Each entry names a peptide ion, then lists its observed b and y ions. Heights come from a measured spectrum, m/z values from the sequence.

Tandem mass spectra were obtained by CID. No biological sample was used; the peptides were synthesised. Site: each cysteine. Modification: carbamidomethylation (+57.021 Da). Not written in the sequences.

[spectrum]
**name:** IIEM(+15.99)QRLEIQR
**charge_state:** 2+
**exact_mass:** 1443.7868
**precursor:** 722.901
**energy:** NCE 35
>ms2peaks
(227.175,5) "b2+"
(303.178,11) "y2+"
(356.218,5) "b3+"
(394.210,2) "b6++"
(416.262,84) "y3+"
(471.778,13) "y7++"
(503.253,9) "b4+"
(515.273,19) "b8++"
(545.295,100) "y8++"
(545.304,100) "y4+"
(609.817,16) "y9++"
(631.312,7) "b5+"
(658.388,74) "y5+"
(666.359,20) "y10++"
(787.413,11) "b6+"
(814.489,1) "y6+"
(900.497,9) "b7+"
(942.548,2) "y7+"
(1029.540,74) "b8+"
(1089.583,1) "y8+"
(1142.624,24) "b9+"
(1218.626,1) "y9+"
(1270.682,43) "b10+"
(1331.710,1) "y10+"

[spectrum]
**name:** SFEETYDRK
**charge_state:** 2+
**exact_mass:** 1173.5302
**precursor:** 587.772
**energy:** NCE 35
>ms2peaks
(235.108,37) "b2+"
(291.156,1) "y4++"
(303.214,100) "y2+"
(364.150,20) "b3+"
(406.201,8) "y6++"
(418.241,20) "y3+"
(470.722,64) "y7++"
(493.193,15) "b4+"
(514.720,1) "b8++"
(544.256,23) "y8++"
(581.304,35) "y4+"
(594.241,6) "b5+"
(682.352,83) "y5+"
(757.304,4) "b6+"
(811.394,72) "y6+"
(872.331,34) "b7+"
(940.437,78) "y7+"
(1028.432,20) "b8+"
(1087.505,1) "y8+"

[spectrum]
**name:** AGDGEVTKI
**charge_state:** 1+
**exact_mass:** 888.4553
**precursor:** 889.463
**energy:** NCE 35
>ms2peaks
(260.197,3) "y2+"
(301.114,3) "b4+"
(361.245,29) "y3+"
(430.157,21) "b5+"
(460.313,16) "y4+"
(529.225,49) "b6+"
(589.356,4) "y5+"
(630.273,69) "b7+"
(646.377,100) "y6+"
(758.368,80) "b8+"
(761.404,18) "y7+"
(818.425,3) "y8+"

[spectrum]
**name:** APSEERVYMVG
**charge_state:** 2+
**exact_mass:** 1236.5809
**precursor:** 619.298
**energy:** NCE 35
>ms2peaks
(175.108,1) "y2+"
(256.129,1) "b3+"
(306.148,4) "y3+"
(385.172,2) "b4+"
(385.196,2) "b7++"
(427.215,1) "y7++"
(466.727,4) "b8++"
(469.212,2) "y4+"
(491.737,1) "y8++"
(514.214,2) "b5+"
(532.247,56) "b9++"
(535.253,1) "y9++"
(568.280,39) "y5+"
(581.782,100) "b10++"
(583.779,10) "y10++"
(670.315,3) "b6+"
(724.381,2) "y6+"
(769.384,10) "b7+"
(853.424,3) "y7+"
(932.447,16) "b8+"
(982.466,2) "y8+"
(1063.488,31) "b9+"
(1069.498,5) "y9+"
(1162.556,1) "b10+"
(1166.551,1) "y10+"

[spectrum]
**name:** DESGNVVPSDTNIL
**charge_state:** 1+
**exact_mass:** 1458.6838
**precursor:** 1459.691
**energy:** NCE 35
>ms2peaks
(460.277,1) "y4+"
(503.173,1) "b5+"
(575.304,1) "y5+"
(602.242,1) "b6+"
(662.336,1) "y6+"
(701.310,3) "b7+"
(759.388,100) "y7+"
(798.363,1) "b8+"
(858.457,17) "y8+"
(885.395,1) "b9+"
(957.525,2) "y9+"
(1000.422,2) "b10+"
(1071.568,1) "y10+"
(1101.469,3) "b11+"
(1128.589,3) "y11+"
(1215.512,8) "b12+"
(1215.622,8) "y12+"
(1328.596,37) "b13+"
(1344.664,1) "y13+"

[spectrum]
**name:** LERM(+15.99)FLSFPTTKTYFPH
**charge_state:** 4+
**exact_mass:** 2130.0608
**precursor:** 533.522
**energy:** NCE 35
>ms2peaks
(156.077,1) "y1+"
(200.121,1) "b3++"
(243.134,1) "b2+"
(253.130,3) "y2+"
(264.806,1) "y6+++"
(273.639,1) "b4++"
(282.134,1) "y4++"
(298.489,1) "y7+++"
(332.658,1) "y5++"
(347.173,6) "b5++"
(364.522,14) "y9+++"
(396.706,1) "y6++"
(399.235,1) "b3+"
(400.198,1) "y3+"
(403.715,18) "b6++"
(413.545,4) "y10+++"
(442.556,1) "y11+++"
(447.229,4) "y7++"
(447.231,4) "b7++"
(480.250,3) "y12+++"
(497.753,8) "y8++"
(520.765,8) "b8++"
(523.610,1) "b13+++"
(546.270,30) "b4+"
(546.280,30) "y9++"
(563.261,1) "y4+"
(569.292,1) "b9++"
(577.964,1) "b14+++"
(619.814,16) "y10++"
(619.816,16) "b10++"
(626.987,1) "b15+++"
(630.319,12) "y15+++"
(659.338,1) "b16+++"
(663.330,100) "y11++"
(664.309,23) "y5+"
(670.339,1) "b11++"
(693.339,8) "b5+"
(719.872,7) "y12++"
(734.387,1) "b12++"
(784.911,1) "b13++"
(792.404,1) "y6+"
(793.406,1) "y13++"
(806.423,3) "b6+"
(866.442,1) "b14++"
(893.452,3) "y7+"
(893.455,3) "b7+"
(939.977,1) "b15++"
(988.503,1) "b16++"
(994.499,1) "y8+"
(1009.496,1) "y16++"
(1040.523,2) "b8+"
(1091.552,1) "y9+"
(1238.620,1) "y10+"
(1238.624,1) "b10+"
(1339.672,1) "b11+"

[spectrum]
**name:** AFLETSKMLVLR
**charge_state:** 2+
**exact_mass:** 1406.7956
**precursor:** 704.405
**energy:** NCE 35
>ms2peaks
(219.113,12) "b2+"
(288.203,13) "y2+"
(332.197,13) "b3+"
(380.249,2) "y6++"
(387.271,21) "y3+"
(389.211,1) "b7++"
(423.765,1) "y7++"
(461.239,7) "b4+"
(474.289,17) "y8++"
(500.355,33) "y4+"
(511.273,4) "b9++"
(538.810,17) "y9++"
(560.807,5) "b10++"
(562.287,9) "b5+"
(595.352,100) "y10++"
(617.349,6) "b11++"
(631.396,79) "y5+"
(649.319,12) "b6+"
(668.886,22) "y11++"
(759.491,36) "y6+"
(777.414,5) "b7+"
(846.523,62) "y7+"
(908.455,12) "b8+"
(947.571,86) "y8+"
(1021.539,11) "b9+"
(1076.613,42) "y9+"
(1120.607,7) "b10+"
(1189.697,19) "y10+"
(1233.691,9) "b11+"
(1336.766,1) "y11+"

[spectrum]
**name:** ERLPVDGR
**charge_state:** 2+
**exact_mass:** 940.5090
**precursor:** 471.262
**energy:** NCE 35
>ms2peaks
(175.119,3) "y1+"
(232.140,90) "y2+"
(272.148,2) "y5++"
(286.151,6) "b2+"
(298.182,1) "b5++"
(347.167,11) "y3+"
(384.206,1) "b7++"
(399.235,4) "b3+"
(406.741,57) "y7++"
(446.236,1) "y4+"
(496.288,1) "b4+"
(543.289,12) "y5+"
(595.356,10) "b5+"
(656.373,9) "y6+"
(710.383,100) "b6+"
(767.405,4) "b7+"
(812.474,1) "y7+"

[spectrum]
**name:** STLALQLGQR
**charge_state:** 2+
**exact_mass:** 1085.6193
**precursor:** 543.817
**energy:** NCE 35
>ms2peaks
(175.119,8) "y1+"
(189.087,4) "b2+"
(301.174,1) "y5++"
(302.171,12) "b3+"
(303.178,33) "y2+"
(357.716,2) "y6++"
(360.199,100) "y3+"
(373.208,27) "b4+"
(393.235,1) "y7++"
(449.777,58) "y8++"
(473.283,60) "y4+"
(486.292,39) "b5+"
(500.301,4) "y9++"
(601.342,77) "y5+"
(614.351,29) "b6+"
(714.426,68) "y6+"
(727.435,51) "b7+"
(784.456,20) "b8+"
(785.463,51) "y7+"
(898.547,14) "y8+"
(912.515,15) "b9+"
(999.595,1) "y9+"